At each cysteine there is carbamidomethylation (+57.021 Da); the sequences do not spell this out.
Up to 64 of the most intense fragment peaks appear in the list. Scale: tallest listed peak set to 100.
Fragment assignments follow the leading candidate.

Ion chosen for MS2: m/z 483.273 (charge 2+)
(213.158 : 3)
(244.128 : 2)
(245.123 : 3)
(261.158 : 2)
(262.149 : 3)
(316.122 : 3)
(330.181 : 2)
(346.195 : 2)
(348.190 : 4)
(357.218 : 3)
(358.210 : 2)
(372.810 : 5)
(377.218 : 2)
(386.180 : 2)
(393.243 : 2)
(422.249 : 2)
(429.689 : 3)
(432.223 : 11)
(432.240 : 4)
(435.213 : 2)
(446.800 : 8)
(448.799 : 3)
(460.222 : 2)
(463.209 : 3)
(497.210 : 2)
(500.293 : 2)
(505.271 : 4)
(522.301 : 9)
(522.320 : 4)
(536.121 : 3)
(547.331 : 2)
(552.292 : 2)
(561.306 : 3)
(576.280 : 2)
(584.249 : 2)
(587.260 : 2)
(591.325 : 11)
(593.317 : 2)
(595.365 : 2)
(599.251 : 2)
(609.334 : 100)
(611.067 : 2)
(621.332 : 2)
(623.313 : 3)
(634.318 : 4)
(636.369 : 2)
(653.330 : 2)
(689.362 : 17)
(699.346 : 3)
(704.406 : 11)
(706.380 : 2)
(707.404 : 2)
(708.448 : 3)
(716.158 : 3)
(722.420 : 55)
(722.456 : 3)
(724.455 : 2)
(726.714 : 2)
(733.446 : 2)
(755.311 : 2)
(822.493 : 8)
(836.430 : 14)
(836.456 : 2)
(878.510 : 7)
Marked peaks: 262.15 = y2, 522.30 = y4, 609.33 = y5, 722.42 = y6, 878.51 = y8, 244.13 = b3, 357.22 = b4, 591.33 = b6, 704.41 = b7, 245.12 = y2-NH3, 358.21 = y3-NH3, 505.27 = y4-NH3, 213.16 = int(VL), 261.16 = int(FI), 330.18 = int(LSF-H2O), 348.19 = int(LSF)
Sequence: SGVLSFISR (99%)
Molecular formula: C43H72N12O13
Monoisotopic mass: 964.5342 Da
Matched intensity: 57%
Protein: 1,3-beta-glucan synthase component bgs3 (bgs3, Q9P377)
Stretches of unproven order: G2-V3, S8-R9

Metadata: The material is from Schizosaccharomyces pombe 927. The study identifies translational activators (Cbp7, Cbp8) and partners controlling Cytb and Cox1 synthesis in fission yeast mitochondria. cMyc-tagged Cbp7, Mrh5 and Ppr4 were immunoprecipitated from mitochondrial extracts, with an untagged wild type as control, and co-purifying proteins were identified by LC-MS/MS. Sample details: material: mitochondria; extract: anti-cMyc immunoprecipitate. Proteins were cut into peptides with trypsin. The peptides were measured on timsTOF Pro.